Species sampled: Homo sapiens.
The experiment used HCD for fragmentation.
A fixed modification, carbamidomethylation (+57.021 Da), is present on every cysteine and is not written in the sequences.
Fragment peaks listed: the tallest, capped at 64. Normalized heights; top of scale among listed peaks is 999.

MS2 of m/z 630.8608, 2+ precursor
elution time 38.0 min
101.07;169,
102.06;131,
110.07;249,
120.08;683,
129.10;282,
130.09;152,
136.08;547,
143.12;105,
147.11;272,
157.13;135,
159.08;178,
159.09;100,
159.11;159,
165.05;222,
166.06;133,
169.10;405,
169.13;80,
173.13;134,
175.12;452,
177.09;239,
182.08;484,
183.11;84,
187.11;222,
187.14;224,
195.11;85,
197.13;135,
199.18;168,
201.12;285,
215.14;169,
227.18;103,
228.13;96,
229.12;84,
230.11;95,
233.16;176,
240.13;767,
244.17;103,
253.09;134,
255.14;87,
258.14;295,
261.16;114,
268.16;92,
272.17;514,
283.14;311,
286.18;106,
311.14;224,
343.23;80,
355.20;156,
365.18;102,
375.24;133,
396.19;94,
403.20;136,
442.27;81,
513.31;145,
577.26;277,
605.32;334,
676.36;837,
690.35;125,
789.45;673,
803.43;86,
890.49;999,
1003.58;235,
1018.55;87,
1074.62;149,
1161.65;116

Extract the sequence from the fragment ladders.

The precursor is at m/z 630.8608, its charge is 2+, and its neutral mass is 1259.707 Da.

From the C-terminus, the y series, with water plus one proton (19.018) as its origin:
y1 175.12: +156.10 = R
y3 375.24: +200.12 = a mass that would fit L/I + S, or T + V
y5 605.32: +230.08 = a mass that would fit E + T
y6 676.36: +71.04 = A
y7 789.45: +113.09 = L/I
y8 890.49: +101.04 = T
y9 1003.58: +113.09 = L/I
y10 1074.62: +71.04 = A
y11 1161.65: +87.03 = S
Taking the last y ion from MH+ leaves 99.06 = V

b series, read from the N-terminus, starting from a proton (1.007):
b2 187.11: +186.10 = a mass that would fit S + V
b3 258.14: +71.03 = A

Combined: VSALTLA{230.08}{200.12}R. These steps give only the mass of each gap. Leu and Ile weigh the same, so both are written L.

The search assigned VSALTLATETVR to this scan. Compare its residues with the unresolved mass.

- TE: calculated 230.090, observed 230.08
- TV: calculated 200.116, observed 200.12
Total: 1259.709 Da calculated, 1259.707 Da from the precursor.

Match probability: 99%
Peak identities:
102.06 immonium E
159.11 a2
169.10 b2-H2O
175.12 y1
187.11 b2
240.13 b3-H2O
258.14 b3
268.16 internal-ALT-H2O
286.18 internal-ALT
375.24 y3
605.32 y5
676.36 y6
789.45 y7
890.49 y8
1003.58 y9
1074.62 y10
1161.65 y11